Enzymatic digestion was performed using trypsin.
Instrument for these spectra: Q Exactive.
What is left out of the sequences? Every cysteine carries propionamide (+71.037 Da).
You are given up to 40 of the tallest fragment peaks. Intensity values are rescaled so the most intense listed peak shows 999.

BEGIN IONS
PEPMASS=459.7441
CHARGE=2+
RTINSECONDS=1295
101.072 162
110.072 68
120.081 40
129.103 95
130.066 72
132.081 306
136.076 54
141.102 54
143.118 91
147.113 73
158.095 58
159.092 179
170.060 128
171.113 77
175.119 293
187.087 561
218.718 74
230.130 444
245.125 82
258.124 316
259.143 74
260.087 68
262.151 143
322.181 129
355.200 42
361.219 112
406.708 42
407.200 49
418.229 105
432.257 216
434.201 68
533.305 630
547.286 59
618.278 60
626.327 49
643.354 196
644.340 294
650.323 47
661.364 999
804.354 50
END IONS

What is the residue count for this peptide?
It has 8 residues.

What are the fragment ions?
661.364 is y6; 533.305 is y5; 230.130 is a2; 258.124 is b2; 644.340 is y6-17; 175.119 is y1; 432.257 is y4; 643.354 is y6-18; 159.092 is immonium W; 101.072 is immonium Q; 262.151 is y2; 322.181 is y6-18(2+); 361.219 is y3; 143.118 is internal AV-28; 245.125 is y2-17; 171.113 is internal AV; 158.095 is y1-17

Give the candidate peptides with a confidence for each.
#1 AWQTAVSR (0.99)

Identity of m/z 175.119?
m/z 175.119 is identified as y1, representing the last residue (R), charge 1+.

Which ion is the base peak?
The annotation at m/z 661.364 is y6, which stands for the last 6 residues (QTAVSR), charge 1+.

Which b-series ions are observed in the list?
b2.